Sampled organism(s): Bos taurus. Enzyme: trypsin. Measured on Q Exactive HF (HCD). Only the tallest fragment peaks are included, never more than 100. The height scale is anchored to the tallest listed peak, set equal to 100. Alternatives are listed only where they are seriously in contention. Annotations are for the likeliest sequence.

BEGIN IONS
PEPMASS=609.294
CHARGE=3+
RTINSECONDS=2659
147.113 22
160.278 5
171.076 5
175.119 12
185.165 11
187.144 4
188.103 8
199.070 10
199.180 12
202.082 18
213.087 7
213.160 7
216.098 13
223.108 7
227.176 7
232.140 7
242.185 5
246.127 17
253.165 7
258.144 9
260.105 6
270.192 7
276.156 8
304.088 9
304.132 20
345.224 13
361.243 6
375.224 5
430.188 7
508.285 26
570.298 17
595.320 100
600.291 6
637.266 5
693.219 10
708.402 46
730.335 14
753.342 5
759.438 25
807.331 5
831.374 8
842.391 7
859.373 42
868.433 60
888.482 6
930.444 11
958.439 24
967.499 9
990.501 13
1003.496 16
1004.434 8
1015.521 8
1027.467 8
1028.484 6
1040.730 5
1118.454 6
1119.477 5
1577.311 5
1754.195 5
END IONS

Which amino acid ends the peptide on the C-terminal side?
Arginine (R).

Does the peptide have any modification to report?
Yes, it bears carbamidomethylation on C6 and carbamidomethylation on C9.

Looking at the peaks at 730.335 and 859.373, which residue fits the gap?
The gap equals 129.038 and corresponds to glutamate (E), which has a residue mass of 129.043.

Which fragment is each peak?
175.119 y1
232.140 y2
253.165 b2-NH3
260.105 int VC[Carbamidomethyl]
270.192 b2
345.224 y3
430.188 b7^2+
508.285 y4
570.298 b5
595.320 y5
708.402 y6
730.335 b6
831.374 a7
859.373 b7
868.433 y7
930.444 a8
958.439 b8
967.499 y8

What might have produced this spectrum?
LRQGDC[Carbamidomethyl]EVC[Carbamidomethyl]ISYLGR
Confidence: almost certain

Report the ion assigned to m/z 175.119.
m/z 175.119 is identified as y1, representing the last residue (R), charge 1+.

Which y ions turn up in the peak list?
y1, y2, y3, y4, y5, y6, y7 and y8.

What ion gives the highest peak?
The ion y5 gives the peak at m/z 595.320; it corresponds to the last 5 residues (SYLGR), charge 1+.

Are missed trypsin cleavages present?
1, after R2.